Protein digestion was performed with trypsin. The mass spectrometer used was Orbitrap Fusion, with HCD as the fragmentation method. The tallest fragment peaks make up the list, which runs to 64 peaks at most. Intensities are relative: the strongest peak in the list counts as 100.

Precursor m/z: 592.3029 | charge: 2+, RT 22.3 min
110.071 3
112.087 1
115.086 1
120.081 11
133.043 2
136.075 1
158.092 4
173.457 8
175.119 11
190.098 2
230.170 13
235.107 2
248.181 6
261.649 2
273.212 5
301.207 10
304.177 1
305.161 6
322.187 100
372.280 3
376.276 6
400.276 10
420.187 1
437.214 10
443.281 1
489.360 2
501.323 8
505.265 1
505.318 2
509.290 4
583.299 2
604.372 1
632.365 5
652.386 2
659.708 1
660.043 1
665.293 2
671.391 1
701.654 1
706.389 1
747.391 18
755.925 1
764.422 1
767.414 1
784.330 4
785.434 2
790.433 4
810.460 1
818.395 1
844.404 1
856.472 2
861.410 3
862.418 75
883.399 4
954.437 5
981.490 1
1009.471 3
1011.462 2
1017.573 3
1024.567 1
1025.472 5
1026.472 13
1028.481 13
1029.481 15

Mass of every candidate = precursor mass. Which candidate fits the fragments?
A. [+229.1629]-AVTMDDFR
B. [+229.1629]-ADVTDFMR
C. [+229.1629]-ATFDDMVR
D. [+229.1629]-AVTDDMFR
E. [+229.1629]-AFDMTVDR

Which one? A, [+229.1629]-AVTMDDFR. In terms of matched b and y ions, the counts are 11 for A, 4 for B, 4 for C, 9 for D and 4 for E.

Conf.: high, 99%
Annotated peaks:
m/z 322.187: y(2)
m/z 862.418: b(6)
m/z 747.391: b(5)
m/z 230.170: whole tag
m/z 175.119: y(1)
m/z 120.081: imm. F
m/z 437.214: y(3)
m/z 301.207: b(1)
m/z 400.276: b(2)
m/z 501.323: b(3)
m/z 305.161: y(2)-NH3
m/z 273.212: a(1)
m/z 632.365: b(4)
m/z 883.399: y(7)
m/z 784.330: y(6)
m/z 158.092: y(1)-NH3
m/z 372.280: a(2)
m/z 583.299: prec-H2O^2+
m/z 112.087: imm. R-NH3
m/z 844.404: b(6)-H2O
m/z 420.187: y(3)-NH3
m/z 604.372: a(4)
m/z 304.177: y(2)-H2O